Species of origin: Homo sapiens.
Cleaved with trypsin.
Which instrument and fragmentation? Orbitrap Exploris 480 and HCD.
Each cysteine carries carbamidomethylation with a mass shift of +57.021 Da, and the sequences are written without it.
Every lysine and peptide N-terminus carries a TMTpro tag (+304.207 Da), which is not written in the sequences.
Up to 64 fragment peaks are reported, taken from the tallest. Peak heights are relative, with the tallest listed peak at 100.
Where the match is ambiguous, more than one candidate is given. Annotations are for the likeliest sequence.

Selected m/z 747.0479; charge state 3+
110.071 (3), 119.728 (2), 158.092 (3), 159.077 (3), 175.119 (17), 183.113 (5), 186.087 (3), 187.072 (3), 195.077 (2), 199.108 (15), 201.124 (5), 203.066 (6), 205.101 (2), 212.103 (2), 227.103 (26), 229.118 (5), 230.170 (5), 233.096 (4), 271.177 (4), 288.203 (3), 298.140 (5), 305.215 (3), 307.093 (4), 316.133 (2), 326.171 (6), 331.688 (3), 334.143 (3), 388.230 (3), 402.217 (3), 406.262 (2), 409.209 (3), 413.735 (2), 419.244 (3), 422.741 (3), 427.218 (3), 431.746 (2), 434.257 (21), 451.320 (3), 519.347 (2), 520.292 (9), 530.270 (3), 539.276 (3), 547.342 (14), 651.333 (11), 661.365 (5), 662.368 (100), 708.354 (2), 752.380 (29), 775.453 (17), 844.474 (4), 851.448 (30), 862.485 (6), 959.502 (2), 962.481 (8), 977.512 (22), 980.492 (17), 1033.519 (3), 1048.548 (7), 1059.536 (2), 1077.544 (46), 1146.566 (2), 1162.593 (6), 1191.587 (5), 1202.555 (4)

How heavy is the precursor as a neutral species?
2238.122 Da, from (m/z − 1.00728) × 3.

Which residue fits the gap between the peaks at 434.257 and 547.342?
Peak-to-peak difference 113.085; matches leucine or isoleucine (L/I), residue mass 113.084.

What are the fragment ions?
662.37 b3+, 1077.54 y9+, 851.45 y7+, 752.38 y6+, 227.10 int(PE), 977.51 b6+, 434.26 b1+, 775.45 b4+, 175.12 y1+, 980.49 y8+, 199.11 int(PE-CO), 547.34 b2+, 651.33 y5+, 520.29 y4+, 962.48 y8-H2O+, 1048.55 b7+, 326.17 y5++, 203.07 int(SD), 862.49 b5+, 1162.59 b8+, 201.12 int(LS), 1191.59 y10+, 183.11 int(LS-H2O), 229.12 int(LD), 271.18 y2-NH3+, 844.47 b5-H2O+, 233.10 int(TM), 159.08 int(DA-CO), 288.20 y2+, 419.24 y3+, 186.09 int(AN), 187.07 int(DA), 334.14 int(TMT), 305.22 cleaved tag, 530.27 y9-H2O++, 539.28 y9++, 427.22 int(PEVT), 158.09 y1-NH3+, 402.22 y3-NH3+, 406.26 a1+, 1059.54 y9-H2O+, 519.35 a2+, 212.10 int(NP), 316.13 int(TMT-H2O), 205.10 int(TM-CO), 959.50 b6-H2O+

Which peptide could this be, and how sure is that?
ELDLSDANPEVTMTMLR, probability 0.99

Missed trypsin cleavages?
None were missed.